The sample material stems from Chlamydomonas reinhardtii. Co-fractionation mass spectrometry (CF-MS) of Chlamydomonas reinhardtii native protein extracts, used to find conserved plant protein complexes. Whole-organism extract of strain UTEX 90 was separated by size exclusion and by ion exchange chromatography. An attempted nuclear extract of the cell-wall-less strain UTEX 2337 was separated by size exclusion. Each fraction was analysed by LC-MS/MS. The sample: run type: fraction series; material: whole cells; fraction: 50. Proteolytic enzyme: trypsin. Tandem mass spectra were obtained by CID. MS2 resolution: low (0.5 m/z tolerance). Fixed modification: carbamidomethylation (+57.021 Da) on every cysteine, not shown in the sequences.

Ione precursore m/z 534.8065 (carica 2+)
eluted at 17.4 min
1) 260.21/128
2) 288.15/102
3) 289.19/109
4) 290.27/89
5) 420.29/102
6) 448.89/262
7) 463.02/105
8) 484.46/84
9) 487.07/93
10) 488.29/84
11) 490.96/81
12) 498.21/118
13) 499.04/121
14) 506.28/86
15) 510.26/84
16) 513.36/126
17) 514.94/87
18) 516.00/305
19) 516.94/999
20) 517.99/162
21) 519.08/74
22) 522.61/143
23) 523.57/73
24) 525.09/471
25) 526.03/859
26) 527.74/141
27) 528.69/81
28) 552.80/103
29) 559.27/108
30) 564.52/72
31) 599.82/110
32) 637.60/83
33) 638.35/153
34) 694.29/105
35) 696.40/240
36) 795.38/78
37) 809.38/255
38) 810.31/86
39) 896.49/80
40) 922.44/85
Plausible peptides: {"TATVHAVEIK": 0.99}
Mods: none; Molecular formula: C47H81N13O15; Precursor error: +0.9 ppm; Explained intensity: 35%; Bond coverage: 7 of 9; Observed mass: 1067.598 Da; Order not fixed by the main ion series: A6-E8
Peaks accounted for: 260.21 y2; 448.89 y8^2+; 484.46 y9^2+; 510.26 b5; 526.03 prec-H2O^2+; 559.27 y5; 696.40 y6; 795.38 y7; 809.38 b8; 810.31 b8 iso1; 896.49 y8; 922.44 b9